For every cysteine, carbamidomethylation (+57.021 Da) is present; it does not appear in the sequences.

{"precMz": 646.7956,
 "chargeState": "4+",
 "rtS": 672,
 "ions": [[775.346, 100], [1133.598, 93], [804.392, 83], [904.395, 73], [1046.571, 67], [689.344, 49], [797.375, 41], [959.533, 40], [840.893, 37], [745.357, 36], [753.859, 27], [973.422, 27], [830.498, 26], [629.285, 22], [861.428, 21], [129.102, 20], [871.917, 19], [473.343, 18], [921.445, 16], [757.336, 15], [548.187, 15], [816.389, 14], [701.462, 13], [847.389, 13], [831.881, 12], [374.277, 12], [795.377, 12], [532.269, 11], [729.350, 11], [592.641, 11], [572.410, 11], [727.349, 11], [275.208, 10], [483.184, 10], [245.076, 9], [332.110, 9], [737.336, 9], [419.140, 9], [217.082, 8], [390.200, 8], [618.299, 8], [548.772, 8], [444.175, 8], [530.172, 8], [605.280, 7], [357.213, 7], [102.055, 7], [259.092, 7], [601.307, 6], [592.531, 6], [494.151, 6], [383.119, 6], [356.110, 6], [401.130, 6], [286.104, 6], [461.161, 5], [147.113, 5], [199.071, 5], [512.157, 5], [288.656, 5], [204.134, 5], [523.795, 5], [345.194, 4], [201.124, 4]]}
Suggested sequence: KVESSDEESSEDESSEEEVVVKK
Confidence in the match: confident
Modifications: none | Elemental formula: C104H170N26O50 | Share of listed intensity explained: 69% | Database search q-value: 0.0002 | Protein match: RRM domain-containing protein (PPAR00522_LOCUS21286, A0A7S0VK70) | Measured neutral mass: 2583.153 Da | Residues whose order the peaks leave open: K1-E3, S4-E7, D12-E13
Peak identities:
| m/z | ion |
|---|---|
| 102.055 | E immonium |
| 129.102 | y(1)-H2O |
| 147.113 | y(1) |
| 199.071 | internal ES-H2O |
| 217.082 | internal ES |
| 245.076 | internal DE |
| 259.092 | internal EE |
| 275.208 | y(2) |
| 332.110 | internal SDE |
| 357.213 | b(3) |
| 374.277 | y(3) |
| 419.140 | internal ESSD |
| 473.343 | y(4) |
| 523.795 | y(9)++ |
| 572.410 | y(5) |
| 629.285 | b(6)-NH3 |
| 689.344 | y(12)++ |
| 701.462 | y(6) |
| 745.357 | y(13)-NH3++ |
| 753.859 | y(13)++ |
| 757.336 | b(7)-H2O |
| 775.346 | b(7) |
| 797.375 | y(14)++ |
| 830.498 | y(7) |
| 831.881 | y(15)-H2O++ |
| 840.893 | y(15)++ |
| 904.395 | b(8) |
| 959.533 | y(8) |
| 973.422 | b(9)-H2O |
| 1046.571 | y(9) |
| 1133.598 | y(10) |

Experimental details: Sample origin: Polytomella sp. SAG 198.80. Recorded for this sample: strain: SAG 198.80; material: cells; medium: HBP medium with butyrate (1 gC/L); time: exponential growth phase. The protease used was trypsin. Instrument | Q Exactive HF.